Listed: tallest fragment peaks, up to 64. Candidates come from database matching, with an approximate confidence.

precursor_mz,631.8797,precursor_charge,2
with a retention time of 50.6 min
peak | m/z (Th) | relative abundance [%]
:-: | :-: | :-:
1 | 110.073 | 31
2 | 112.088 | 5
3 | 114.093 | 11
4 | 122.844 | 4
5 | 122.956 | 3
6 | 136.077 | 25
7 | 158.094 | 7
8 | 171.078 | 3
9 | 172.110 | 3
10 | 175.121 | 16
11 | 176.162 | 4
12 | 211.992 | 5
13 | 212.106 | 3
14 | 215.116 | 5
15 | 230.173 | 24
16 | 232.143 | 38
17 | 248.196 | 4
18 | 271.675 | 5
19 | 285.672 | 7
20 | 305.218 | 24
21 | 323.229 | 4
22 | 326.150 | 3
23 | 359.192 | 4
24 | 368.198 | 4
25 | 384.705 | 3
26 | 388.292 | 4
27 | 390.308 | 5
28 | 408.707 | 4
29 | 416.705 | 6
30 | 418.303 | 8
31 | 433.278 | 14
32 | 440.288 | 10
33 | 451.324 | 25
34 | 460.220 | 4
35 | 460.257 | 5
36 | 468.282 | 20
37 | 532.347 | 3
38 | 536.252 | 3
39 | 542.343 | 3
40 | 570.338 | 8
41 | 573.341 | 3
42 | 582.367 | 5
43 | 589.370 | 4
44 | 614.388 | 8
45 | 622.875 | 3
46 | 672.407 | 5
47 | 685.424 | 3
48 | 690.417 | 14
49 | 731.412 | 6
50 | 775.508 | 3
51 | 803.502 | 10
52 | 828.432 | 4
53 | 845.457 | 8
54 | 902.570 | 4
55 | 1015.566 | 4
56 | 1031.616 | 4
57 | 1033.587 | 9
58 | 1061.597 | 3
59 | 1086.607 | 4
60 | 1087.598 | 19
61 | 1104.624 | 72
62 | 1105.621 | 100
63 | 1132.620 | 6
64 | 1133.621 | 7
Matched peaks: 112.088 = R-NH3 immonium, 158.094 = y1-NH3, 175.121 = y1, 215.116 = y2-NH3, 232.143 = y2, 305.218 = cleaved tag, 390.308 = a1, 418.303 = b1, 460.257 = y4, 532.347 = b2, 573.341 = y5, 589.370 = b3, 622.875 = parent-H2O^2, 672.407 = b4-H2O, 690.417 = b4, 731.412 = y7, 775.508 = a5, 803.502 = b5, 828.432 = y8-NH3, 845.457 = y8, 902.570 = b6, 1031.616 = b7
Call: [TMTpro]-LNGTIVEGR
Match confidence: confident, 99%
Modifications: a TMTpro tag on the N-terminus; Monoisotopic mass: 1261.7315 Da; Error: +10.6 ppm; Bonds covered: 8 of 8; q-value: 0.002; Species: Mus musculus; Order taken from the database: none

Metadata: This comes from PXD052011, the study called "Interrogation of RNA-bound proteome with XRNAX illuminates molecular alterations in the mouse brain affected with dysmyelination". The sample was sourced from Mus musculus. Recorded for this sample: material: whole brain. Enzyme used for proteolysis: trypsin. Spectra were acquired by HCD fragmentation; the instrument was Q Exactive HF-X.